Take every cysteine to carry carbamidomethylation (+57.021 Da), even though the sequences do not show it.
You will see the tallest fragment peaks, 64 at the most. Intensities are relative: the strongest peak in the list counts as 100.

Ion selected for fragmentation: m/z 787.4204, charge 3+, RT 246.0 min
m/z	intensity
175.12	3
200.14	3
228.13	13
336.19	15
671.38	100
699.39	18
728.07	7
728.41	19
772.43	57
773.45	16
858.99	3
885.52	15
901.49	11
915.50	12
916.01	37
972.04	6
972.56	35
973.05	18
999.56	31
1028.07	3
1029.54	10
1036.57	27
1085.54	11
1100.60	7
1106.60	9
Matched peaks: 671.38: y6, 772.43: y7, 999.56: y9, 885.52: y8, 336.19: y6^2+, 228.13: internal LN, 915.50: y17^2+, 1085.54: b12, 972.04: y18^2+, 175.12: y1, 200.14: internal LN-28
Call: SGSADLLEAAGIYLNLTPTQVAR - 0.90
Chemical formula: C103H170N28O35
Calculated mass: 2359.2383 Da
Cleavages seen: 8 of 22
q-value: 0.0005
Protein: Anthranilate phosphoribosyltransferase (trpD, Q88QR7)
Residues: 120-142
Precursor neutral mass: 2359.239 Da
Residues the ladder does not order: S1-D5, L7-I12, Y13-L14, P18-A22

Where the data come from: Taxonomy: Pseudomonas putida KT2440. Recorded for this sample: strain: PaW85 (KT2440 isogenic); material: whole cells; genotype: wild type; medium: M9 glucose + casamino acids; time: mid-log phase. The protease here was trypsin. MS used: LTQ Orbitrap XL.